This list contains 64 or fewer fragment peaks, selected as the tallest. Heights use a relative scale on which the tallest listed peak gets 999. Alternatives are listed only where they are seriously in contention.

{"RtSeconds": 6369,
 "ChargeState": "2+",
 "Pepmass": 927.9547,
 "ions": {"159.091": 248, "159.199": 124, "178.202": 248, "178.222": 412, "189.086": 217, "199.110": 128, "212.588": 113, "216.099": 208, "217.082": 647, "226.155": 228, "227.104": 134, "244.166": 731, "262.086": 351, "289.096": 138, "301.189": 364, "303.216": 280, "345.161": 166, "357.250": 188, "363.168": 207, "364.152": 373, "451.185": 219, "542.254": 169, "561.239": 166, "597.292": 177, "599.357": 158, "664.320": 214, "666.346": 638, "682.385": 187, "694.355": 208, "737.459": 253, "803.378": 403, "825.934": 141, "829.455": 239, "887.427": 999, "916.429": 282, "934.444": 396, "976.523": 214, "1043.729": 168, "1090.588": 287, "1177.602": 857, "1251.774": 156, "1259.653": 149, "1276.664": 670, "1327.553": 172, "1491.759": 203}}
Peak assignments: 244.166 (y2 +PK) | 357.250 (y3 +L) | 682.385 (y6 +THS) | 829.455 (y7 +F) | 976.523 (y8 +F) | 1090.588 (y9 +N) | 1177.602 (y10 +S) | 1276.664 (y11 +V) | 1491.759 (y13 +SQ) | 217.082 (b2 +SE) | 364.152 (b3 +F) | 451.185 (b4 +S) | 226.155 (y2-H2O) | 1259.653 (y11-NH3) | 694.355 (y12-NH3^2) | 561.239 (b5-H2O) | 189.086 (a2) | 216.099 (int. SQ) | 363.168 (int. FSQ)
Call: SEFSQVSNFFTHSLPK (confidence 99%)
PTMs: none; Elemental formula: C85H123N21O26; Calculated mass: 1853.8948 Da; Precursor error: +0.0 ppm; Matched intensity: 47%; Backbone bonds with an ion: 11 of 15; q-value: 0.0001; Taxon: Macaca mulatta; Neutral mass: 1853.895 Da; Stretches of unproven order: S1-E2, T11-S13, P15-K16

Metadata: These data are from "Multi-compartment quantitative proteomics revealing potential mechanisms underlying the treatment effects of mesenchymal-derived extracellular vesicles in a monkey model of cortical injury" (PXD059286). The specimen is from Macaca mulatta. Aged female rhesus monkeys received a cortical injury to the hand area of primary motor cortex and were given intravenous vehicle (PBS) or mesenchymal stromal cell-derived extracellular vesicles; brain tissue, CSF and plasma proteomes were profiled over time. These runs are depleted plasma collected 14 days after injury, before the second infusion, from six monkeys. Experimental condition: material: depleted plasma; health: cortical injury of primary motor cortex; time: 14 days after injury (before second infusion). Proteins were subjected to digestion with trypsin. Spectra were acquired by HCD fragmentation; the instrument was Orbitrap Fusion Lumos.